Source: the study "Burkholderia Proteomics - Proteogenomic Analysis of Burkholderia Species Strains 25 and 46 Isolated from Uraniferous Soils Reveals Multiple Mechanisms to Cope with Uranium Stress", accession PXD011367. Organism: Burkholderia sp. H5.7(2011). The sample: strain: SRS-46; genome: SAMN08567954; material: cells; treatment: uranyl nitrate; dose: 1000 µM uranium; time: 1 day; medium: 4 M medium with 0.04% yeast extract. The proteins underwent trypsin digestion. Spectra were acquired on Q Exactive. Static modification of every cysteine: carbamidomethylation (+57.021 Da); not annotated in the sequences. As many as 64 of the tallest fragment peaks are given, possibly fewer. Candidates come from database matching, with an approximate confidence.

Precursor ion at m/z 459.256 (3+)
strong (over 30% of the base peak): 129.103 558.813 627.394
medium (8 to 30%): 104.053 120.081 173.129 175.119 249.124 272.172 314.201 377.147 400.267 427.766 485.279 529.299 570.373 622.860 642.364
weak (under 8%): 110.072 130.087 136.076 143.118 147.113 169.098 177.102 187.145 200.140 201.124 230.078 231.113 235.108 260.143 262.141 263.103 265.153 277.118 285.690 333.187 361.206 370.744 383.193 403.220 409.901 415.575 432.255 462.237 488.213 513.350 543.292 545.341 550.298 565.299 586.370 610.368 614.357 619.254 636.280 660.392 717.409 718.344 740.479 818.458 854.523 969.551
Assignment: MKFDNIGGLKPR
Assignment confidence: 99%
Modified residues: none | Chemical formula: C61H102N18O16S | Monoisotopic mass: 1374.7442 Da | Share of listed intensity explained: 53% | Measured neutral mass: 1374.746 Da | Residues whose order the peaks leave open: none
What each peak is:
m/z 627.394: y6
m/z 558.813: y10^2+
m/z 120.081: imm(F)
m/z 104.053: imm(M)
m/z 570.373: y5
m/z 272.172: y2
m/z 622.860: y11^2+
m/z 377.147: int(FDN)
m/z 175.119: y1
m/z 400.267: y3
m/z 314.201: y6^2+
m/z 427.766: y8^2+
m/z 485.279: y9^2+
m/z 263.103: int(FD)
m/z 740.479: y7
m/z 854.523: y8
m/z 260.143: b2
m/z 415.575: y11^3+
m/z 230.078: int(DN)
m/z 969.551: y9
m/z 370.744: y7^2+
m/z 636.280: b5
m/z 285.690: y5^2+
m/z 513.350: y4
m/z 610.368: y6-NH3
m/z 619.254: b5-NH3
m/z 235.108: int(FD-CO)
m/z 550.298: y10-NH3^2+